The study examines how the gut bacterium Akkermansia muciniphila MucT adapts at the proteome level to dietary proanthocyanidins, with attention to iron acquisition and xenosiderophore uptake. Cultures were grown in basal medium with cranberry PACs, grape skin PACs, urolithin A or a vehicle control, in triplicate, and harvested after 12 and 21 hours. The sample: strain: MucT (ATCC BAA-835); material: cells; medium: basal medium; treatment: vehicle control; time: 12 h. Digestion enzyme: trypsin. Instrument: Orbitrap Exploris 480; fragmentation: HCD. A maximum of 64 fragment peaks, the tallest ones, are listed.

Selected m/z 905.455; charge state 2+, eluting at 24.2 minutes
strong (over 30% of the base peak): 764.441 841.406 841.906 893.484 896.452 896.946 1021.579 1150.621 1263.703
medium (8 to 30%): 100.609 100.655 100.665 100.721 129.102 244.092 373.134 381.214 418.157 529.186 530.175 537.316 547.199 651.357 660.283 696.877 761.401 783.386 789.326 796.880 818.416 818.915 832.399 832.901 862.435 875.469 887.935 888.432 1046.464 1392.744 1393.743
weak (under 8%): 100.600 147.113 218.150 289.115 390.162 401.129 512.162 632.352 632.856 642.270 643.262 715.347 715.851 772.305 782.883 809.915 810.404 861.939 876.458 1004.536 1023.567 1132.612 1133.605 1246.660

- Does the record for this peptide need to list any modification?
  No modifications to list.

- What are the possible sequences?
  SSNEELEKELNRYAK, probability 0.99

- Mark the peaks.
  * 147.113 = y1
* 218.150 = y2
* 381.214 = y3
* 537.316 = y4
* 651.357 = y5
* 764.441 = y6
* 893.484 = y7
* 1021.579 = y8
* 1150.621 = y9
* 1263.703 = y10
* 632.352 = y10++
* 1392.744 = y11
* 696.877 = y11++
* 761.401 = y12++
* 818.416 = y13++
* 861.939 = y14++
* 289.115 = b3
* 418.157 = b4
* 547.199 = b5
* 660.283 = b6
* 789.326 = b7
* 1046.464 = b9
* 715.347 = b12++
* 796.880 = b13++
* 832.399 = b14++
* 129.102 = y1-H2O
* 875.469 = y7-H2O
* 876.458 = y7-NH3
* 1132.612 = y9-H2O
* 809.915 = y13-NH3++
* 401.129 = b4-NH3
* 529.186 = b5-H2O
* 530.175 = b5-NH3
* 642.270 = b6-H2O
* 643.262 = b6-NH3
* 772.305 = b7-NH3
* 390.162 = a4
* 896.452 = prec-H2O++
* 896.946 = prec-NH3++
* 244.092 = int NE
* 373.134 = int NEE
* 632.856 = y10++ isotope
* 715.851 = b12++ isotope
* 818.915 = y13++ isotope
* 832.901 = b14++ isotope
* 862.435 = y14++ isotope
* 1393.743 = y11 isotope

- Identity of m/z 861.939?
  That peak, m/z 861.939, is y14++: the last 14 residues (SNEELEKELNRYAK), charge 2+.

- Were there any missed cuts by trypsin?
  2 altogether: after K8 and R12.